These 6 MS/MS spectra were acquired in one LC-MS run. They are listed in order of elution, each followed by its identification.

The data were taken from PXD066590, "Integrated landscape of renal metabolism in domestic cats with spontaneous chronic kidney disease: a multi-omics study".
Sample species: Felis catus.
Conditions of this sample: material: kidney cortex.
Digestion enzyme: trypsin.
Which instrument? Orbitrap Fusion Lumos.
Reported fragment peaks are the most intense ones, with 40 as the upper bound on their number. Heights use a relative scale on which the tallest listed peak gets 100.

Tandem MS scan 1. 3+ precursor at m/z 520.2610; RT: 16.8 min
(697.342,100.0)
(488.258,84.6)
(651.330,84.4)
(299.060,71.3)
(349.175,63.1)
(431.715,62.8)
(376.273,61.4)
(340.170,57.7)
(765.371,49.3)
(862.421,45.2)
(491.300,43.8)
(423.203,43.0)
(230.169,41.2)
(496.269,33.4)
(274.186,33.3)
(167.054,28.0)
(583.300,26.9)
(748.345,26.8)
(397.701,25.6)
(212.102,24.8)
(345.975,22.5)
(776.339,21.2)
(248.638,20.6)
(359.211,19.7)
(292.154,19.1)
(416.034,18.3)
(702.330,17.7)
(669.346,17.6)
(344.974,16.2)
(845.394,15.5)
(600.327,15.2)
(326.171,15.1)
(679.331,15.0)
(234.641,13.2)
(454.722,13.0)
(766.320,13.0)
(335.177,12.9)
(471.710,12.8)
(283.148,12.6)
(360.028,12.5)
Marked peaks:
ion	m/z
y1+	376.273
y2+	491.300
y3+	651.330
y3++	326.171
y4+	765.371
y5+	862.421
y5++	431.715
b1+	359.211
b2+	496.269
b2++	248.638
b3+	583.300
b3++	292.154
b4+	697.342
b4++	349.175
b5++	397.701
b6++	454.722
y4-NH3+	748.345
y5-NH3+	845.394
y5-NH3++	423.203
b3-H2O++	283.148
b4-H2O+	679.331
b4-H2O++	340.170
a4+	669.346
internal NP	212.102
whole tag	230.169
Suggested sequence: (tmt)-EHSNPNC(cam)DK(tmt)
Posterior probability: 99%
Formula: C58[13C]8H105N17[15N]2O22S; Calculated mass: 1557.7611 Da; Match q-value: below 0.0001; From protein: AAA+ ATPase domain-containing protein (DYNC1H1, A0ABI7XU61); Species: Felis catus

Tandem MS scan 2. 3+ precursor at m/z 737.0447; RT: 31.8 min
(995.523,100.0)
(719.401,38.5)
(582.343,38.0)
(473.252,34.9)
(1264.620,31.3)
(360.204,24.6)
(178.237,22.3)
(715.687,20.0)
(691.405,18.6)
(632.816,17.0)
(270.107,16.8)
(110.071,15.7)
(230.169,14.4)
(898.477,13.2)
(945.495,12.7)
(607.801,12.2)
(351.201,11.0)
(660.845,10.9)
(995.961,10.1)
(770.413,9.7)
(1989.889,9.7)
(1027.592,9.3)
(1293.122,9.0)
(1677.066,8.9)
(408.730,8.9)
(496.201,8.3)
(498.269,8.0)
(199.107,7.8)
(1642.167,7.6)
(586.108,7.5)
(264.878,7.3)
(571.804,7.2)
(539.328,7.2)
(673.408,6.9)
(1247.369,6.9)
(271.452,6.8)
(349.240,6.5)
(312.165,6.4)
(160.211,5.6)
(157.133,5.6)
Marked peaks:
ion	m/z
y5+	539.328
y8+	770.413
y10+	898.477
y11+	995.523
y11++	498.269
y14+	1264.620
y14++	632.816
b4+	582.343
b5+	719.401
b5++	360.204
b6++	408.730
b7+	945.495
b7++	473.252
b10++	607.801
y3-NH3+	312.165
b5-H2O++	351.201
a5+	691.405
internal PT	199.107
internal PGD	270.107
internal PEPGD	496.201
H immonium	110.071
whole tag	230.169
Suggested sequence: (tmt)-GPPTHPEPGDPGASGSPLPGR
Posterior probability: 90%
Formula: C93[13C]4H150N27[15N]O31; Calculated mass: 2208.1126 Da; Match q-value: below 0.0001; From protein: Pro-interleukin-16 (IL16, A0ABI7ZVL7); Species: Felis catus

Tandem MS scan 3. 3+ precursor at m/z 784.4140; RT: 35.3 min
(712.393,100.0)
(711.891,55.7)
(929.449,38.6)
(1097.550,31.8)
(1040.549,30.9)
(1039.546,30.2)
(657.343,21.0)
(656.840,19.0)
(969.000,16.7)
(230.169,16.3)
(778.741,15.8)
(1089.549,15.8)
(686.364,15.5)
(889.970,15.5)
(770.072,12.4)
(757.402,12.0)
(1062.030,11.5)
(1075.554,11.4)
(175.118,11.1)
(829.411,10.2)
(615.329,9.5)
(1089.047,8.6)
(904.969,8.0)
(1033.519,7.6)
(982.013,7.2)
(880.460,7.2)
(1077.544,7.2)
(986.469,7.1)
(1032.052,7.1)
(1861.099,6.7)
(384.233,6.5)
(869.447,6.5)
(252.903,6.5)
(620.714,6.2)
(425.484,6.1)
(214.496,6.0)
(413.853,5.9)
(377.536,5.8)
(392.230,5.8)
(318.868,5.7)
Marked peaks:
ion	m/z
y1+	175.118
y8+	829.411
y10+	1039.546
y14++	711.891
b5+	615.329
b6+	686.364
b7+	757.402
b9+	929.449
b10+	986.469
b13++	656.840
b22++	1089.047
b18-H2O++	880.460
precursor-NH3+++	778.741
internal GLGR	384.233
whole tag	230.169
b13++ isotope	657.343
y10+ isotope	1040.549
b22++ isotope	1089.549
Suggested sequence: (tmt)-GEGAAAAGDGLGRPLGPTPSQSR
Posterior probability: 90%
Formula: C95[13C]4H164N31[15N]O34; Calculated mass: 2350.2192 Da; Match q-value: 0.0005; From protein: Solute carrier family 12 member 2 (SLC12A2, A0ABI7YV03); Species: Felis catus

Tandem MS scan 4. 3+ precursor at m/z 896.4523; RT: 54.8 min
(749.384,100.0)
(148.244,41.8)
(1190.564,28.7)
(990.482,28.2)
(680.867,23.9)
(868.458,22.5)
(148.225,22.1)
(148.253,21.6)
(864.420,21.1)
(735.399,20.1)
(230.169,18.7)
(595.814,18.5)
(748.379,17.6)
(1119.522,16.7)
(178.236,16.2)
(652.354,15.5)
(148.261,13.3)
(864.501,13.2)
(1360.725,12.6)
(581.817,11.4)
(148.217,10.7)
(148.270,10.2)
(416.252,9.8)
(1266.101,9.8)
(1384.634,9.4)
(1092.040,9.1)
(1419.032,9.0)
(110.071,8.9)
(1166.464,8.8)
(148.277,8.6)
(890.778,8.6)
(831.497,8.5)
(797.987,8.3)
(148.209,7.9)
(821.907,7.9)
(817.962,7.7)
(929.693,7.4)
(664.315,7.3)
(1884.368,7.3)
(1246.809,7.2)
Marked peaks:
ion	m/z
y9+	990.482
y10+	1119.522
y11+	1190.564
y12++	664.315
y13+	1384.634
b3+	831.497
b3++	416.252
b6++	595.814
b7++	652.354
b8+	1360.725
b8++	680.867
precursor-NH3+++	890.778
H immonium	110.071
whole tag	230.169
Suggested sequence: (tmt)-K(tmt)EDAC(cam)QLGHAEGPC(cam)LGMVTR
Posterior probability: 90%
Formula: C106[13C]8H189N31[15N]2O35S3; Calculated mass: 2686.3395 Da; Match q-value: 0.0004; From protein: Protein AMBP (AMBP, E1CJT2); Species: Felis catus

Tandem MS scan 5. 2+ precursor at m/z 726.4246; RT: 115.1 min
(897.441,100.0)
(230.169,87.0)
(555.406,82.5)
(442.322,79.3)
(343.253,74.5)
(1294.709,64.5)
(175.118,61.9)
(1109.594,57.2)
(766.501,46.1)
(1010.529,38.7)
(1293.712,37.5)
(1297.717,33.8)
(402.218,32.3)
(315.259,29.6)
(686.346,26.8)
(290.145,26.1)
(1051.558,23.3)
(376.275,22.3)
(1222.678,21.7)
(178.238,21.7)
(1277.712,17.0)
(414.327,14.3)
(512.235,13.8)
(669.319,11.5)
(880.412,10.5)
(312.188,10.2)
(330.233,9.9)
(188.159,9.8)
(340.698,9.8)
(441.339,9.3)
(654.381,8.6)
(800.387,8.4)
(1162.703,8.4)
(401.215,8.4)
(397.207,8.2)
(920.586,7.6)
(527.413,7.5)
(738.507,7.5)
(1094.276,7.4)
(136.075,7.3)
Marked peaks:
ion	m/z
y1+	175.118
y2+	290.145
y6+	686.346
y7+	800.387
y8+	897.441
y9+	1010.529
y10+	1109.594
b1+	343.253
b2+	442.322
b3+	555.406
b5+	766.501
b9+	1162.703
y6-NH3+	669.319
y8-NH3+	880.412
a1+	315.259
a2+	414.327
a3+	527.413
a5+	738.507
internal PGLE	397.207
internal PGLED	512.235
whole tag	230.169
Suggested sequence: (tmt)-LVLPNPGLEDR
Posterior probability: 99%
Formula: C62[13C]4H111N16[15N]O19; Calculated mass: 1450.8347 Da; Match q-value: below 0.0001; From protein: Transporter (SLC6A19, A0ABI7VQ51); Species: Felis catus

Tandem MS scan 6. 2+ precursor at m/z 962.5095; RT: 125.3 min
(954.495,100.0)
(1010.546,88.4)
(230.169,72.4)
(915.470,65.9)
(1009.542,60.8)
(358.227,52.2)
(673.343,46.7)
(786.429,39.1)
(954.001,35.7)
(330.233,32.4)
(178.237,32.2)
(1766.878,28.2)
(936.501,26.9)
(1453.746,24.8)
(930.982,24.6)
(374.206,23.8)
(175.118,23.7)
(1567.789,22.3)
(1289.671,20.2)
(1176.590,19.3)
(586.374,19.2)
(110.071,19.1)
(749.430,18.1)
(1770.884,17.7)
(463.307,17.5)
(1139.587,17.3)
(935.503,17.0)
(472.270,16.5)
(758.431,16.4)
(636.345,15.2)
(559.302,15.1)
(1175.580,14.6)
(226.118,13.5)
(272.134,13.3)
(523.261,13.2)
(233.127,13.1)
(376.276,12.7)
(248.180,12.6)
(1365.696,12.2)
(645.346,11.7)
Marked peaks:
ion	m/z
y1+	175.118
y4+	523.261
y5+	636.345
y6+	749.430
y8+	1009.542
y11+	1365.696
b1+	358.227
b2+	472.270
b3+	559.302
b4+	673.343
b5+	786.429
b6+	915.470
b8+	1175.580
y2-NH3+	272.134
a1+	330.233
a4+	645.346
a5+	758.431
precursor-NH3++	954.001
internal PYL	374.206
whole tag	230.169
b8+ isotope	1176.590
Suggested sequence: (tmt)-QNSNIEPYLIFSNR
Posterior probability: 99%
Formula: C83[13C]4H135N22[15N]O26; Calculated mass: 1923.0053 Da; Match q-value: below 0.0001; From protein: EGF-like domain-containing protein (LRP2, A0ABI8A380); Species: Felis catus